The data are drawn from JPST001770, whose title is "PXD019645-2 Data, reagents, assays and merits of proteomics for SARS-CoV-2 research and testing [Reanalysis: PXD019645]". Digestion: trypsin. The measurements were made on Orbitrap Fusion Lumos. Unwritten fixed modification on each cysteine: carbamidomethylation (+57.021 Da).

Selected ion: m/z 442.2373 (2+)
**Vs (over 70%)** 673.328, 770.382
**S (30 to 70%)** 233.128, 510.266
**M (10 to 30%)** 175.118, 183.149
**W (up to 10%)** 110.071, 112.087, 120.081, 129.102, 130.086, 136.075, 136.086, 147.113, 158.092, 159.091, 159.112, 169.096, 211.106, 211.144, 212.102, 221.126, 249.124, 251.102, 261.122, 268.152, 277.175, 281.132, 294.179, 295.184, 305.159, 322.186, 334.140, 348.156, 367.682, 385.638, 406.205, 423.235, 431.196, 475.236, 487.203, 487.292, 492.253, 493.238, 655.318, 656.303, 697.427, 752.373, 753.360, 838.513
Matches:
- LPYSTFR, probability 99%
Molecular formula: C42H62N10O11; Precursor mass error: +0.1 ppm; Bond coverage: 6 of 6; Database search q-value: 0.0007; Measured neutral mass: 882.460 Da; Order not fixed by the main ion series: none
What each peak is: imm. R-NH3 at 112.087 | imm. F at 120.081 | imm. Y at 136.075 | y(1)-NH3 at 158.092 | y(1) at 175.118 | a(2) at 183.149 | b(2) at 211.144 | internal TF-CO at 221.126 | internal PY-CO at 233.128 | internal TF at 249.124 | internal YS at 251.102 | internal PY at 261.122 | y(2)-NH3 at 305.159 | y(2) at 322.186 | internal PYS at 348.156 | y(3)-NH3 at 406.205 | y(3) at 423.235 | y(4)-H2O at 492.253 | y(4)-NH3 at 493.238 | y(4) at 510.266 | y(5)-H2O at 655.318 | y(5)-NH3 at 656.303 | y(5) at 673.328 | y(6)-H2O at 752.373 | y(6)-NH3 at 753.360 | y(6) at 770.382